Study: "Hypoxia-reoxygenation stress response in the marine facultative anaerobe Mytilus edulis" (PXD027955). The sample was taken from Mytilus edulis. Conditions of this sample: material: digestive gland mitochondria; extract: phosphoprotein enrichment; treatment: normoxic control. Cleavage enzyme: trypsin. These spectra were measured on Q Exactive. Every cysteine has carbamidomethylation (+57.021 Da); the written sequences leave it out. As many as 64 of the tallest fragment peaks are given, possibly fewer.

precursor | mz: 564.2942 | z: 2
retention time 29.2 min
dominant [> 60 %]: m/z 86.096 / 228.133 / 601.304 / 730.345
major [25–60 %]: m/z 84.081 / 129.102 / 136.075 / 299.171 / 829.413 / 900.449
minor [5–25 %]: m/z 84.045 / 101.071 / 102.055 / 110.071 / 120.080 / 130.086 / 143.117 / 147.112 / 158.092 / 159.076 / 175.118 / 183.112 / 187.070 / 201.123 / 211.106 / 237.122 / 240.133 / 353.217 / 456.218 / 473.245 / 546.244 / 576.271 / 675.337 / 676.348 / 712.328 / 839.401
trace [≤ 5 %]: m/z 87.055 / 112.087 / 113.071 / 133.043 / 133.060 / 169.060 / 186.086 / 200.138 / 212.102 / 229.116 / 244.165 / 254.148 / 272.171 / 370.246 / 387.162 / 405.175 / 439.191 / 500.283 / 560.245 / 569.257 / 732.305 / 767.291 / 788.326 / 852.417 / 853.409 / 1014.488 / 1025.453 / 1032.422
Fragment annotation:
- 175.118: y1 +R
- 473.245: y4 +PNS
- 601.304: y6 +GA
- 730.345: y7 +E
- 829.413: y8 +V
- 900.449: y9 +A
- 1014.488: y10 +N
- 228.133: b2 +LN
- 299.171: b3 +A
- 158.092: y1-NH3
- 456.218: y4-NH3
- 712.328: y7-H2O
- 211.106: b2-NH3
- 200.138: a2
- 159.076: int. EG-CO
- 169.060: int. EG-H2O
- 186.086: int. NA
- 187.070: int. EG
- 201.123: int. VE-CO
- 212.102: int. PN
- 229.116: int. VE
- 84.045: immonium E-H2O
- 86.096: immonium L/I
- 87.055: immonium N
- 102.055: immonium E
- 112.087: immonium R-NH3
Shortlist:
#1 LNAVEGAPNSR | 99%
Mods: none | Chemical formula: C46H78N16O17 | Theoretical neutral mass: 1126.5731 Da | Precursor mass error: +0.7 ppm | Cleavages seen: 7 of 10 | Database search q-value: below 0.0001 | Residues whose order the peaks leave open: G6-A7, P8-S10